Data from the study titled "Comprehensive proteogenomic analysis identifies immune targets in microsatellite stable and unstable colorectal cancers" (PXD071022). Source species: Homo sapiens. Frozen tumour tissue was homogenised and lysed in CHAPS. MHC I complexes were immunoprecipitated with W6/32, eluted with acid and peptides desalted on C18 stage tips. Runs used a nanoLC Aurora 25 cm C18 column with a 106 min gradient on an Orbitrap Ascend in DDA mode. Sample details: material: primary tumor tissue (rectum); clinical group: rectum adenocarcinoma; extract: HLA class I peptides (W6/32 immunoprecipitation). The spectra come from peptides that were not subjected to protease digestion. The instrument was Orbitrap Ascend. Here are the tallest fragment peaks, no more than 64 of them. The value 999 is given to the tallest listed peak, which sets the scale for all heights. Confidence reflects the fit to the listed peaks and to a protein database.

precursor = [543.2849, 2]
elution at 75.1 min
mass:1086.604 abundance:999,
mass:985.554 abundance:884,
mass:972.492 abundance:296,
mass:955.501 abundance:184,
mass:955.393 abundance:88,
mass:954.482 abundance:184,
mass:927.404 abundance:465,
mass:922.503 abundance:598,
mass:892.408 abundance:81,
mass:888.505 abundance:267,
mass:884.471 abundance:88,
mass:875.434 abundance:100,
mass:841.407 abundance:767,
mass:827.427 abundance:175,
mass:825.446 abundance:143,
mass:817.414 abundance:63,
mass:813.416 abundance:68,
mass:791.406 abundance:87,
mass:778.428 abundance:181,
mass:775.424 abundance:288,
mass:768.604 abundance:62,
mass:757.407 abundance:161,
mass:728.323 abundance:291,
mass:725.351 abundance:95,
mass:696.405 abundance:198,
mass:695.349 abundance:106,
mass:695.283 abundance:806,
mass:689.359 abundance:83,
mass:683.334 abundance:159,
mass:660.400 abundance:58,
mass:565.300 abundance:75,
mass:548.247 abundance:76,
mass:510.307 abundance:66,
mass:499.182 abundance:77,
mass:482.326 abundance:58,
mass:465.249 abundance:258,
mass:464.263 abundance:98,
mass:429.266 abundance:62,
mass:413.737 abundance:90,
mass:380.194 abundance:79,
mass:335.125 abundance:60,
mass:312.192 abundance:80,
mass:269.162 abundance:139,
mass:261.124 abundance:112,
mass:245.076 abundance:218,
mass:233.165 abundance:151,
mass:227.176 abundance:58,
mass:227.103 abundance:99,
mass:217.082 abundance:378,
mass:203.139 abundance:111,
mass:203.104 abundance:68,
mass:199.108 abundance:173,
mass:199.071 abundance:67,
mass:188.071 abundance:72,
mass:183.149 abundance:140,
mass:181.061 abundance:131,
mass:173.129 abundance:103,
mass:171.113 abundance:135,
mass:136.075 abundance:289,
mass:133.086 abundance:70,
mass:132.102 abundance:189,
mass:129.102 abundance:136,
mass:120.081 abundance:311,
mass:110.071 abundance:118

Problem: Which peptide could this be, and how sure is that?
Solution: YPESVIQHL
How sure: 99%
Alternative assignments: none found

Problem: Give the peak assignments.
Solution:
mz,ion
110.071,imm(H)
132.102,y1
136.075,imm(Y)
261.124,b2
269.162,y2
380.194,y3-NH3
510.307,y4
689.359,b6
696.405,y6
817.414,b7
825.446,y7
922.503,y8
954.482,b8

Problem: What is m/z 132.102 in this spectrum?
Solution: Identity of m/z 132.102: y1 - the last residue (L), charge 1+.

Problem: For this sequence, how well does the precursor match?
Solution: m/z (calc) = 543.2849; error = -0.1 ppm.

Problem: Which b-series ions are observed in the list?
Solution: b2, b6, b7 and b8.